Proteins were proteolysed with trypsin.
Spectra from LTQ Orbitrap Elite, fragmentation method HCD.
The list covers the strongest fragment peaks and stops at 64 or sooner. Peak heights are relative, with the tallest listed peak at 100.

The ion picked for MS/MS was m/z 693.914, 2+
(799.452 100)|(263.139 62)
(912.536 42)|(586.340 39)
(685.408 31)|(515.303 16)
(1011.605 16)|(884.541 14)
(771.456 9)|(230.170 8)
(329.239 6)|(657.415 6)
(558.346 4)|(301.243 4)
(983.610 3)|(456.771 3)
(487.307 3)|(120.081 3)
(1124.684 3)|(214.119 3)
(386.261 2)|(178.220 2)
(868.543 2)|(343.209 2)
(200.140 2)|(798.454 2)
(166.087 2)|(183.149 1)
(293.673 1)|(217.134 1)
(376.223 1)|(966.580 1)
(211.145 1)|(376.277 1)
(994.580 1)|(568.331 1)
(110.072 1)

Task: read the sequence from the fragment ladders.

The precursor at m/z 693.914, charge 2+, has a neutral mass of 1385.813 Da.

In the y series, reading runs from the C-terminus and begins at water plus a proton (19.018):
y1 166.087: +147.069 = F
y2 263.139: +97.052 = P
y3 376.223: +113.084 = L/I
Gap from the last y ion to MH+: 1010.60 = a gap that this step does not resolve

b ladder as read from the N-terminus, with a proton (1.007) as the base:
b1 329.239: +328.232 = V with the terminal +229.16
b2 386.261: +57.022 = G
b3 515.303: +129.042 = E
b4 586.340: +71.037 = A
b5 685.408: +99.068 = V
b6 799.452: +114.044 = N
b7 912.536: +113.084 = L/I
b8 1011.605: +99.069 = V
b9 1124.684: +113.079 = L/I
(MH+ - H2O) less the final b ion: 244.13 = tentatively F + P, or L/I + M, order unknown

Match = [+229.1629]-VGEAVNLVIPF, mass (calc.) = 1385.812 Da. Note that the steps do not separate L from I.

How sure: 0.99
Peak assignments: y_1 (166.087), y_2 (263.139), y_3 (376.223), b_1 (329.239), b_2 (386.261), b_3 (515.303), b_4 (586.340), b_5 (685.408), b_6 (799.452), b_7 (912.536), b_8 (1011.605), b_9 (1124.684), b_4-H2O (568.331), b_8-NH3 (994.580), a_1 (301.243), a_3 (487.307), a_4 (558.346), a_5 (657.415), a_6 (771.456), a_7 (884.541), a_8 (983.610), internal-IP-CO (183.149), internal-IP (211.145), internal-VN (214.119), immonium F (120.081), cleaved tag (230.170)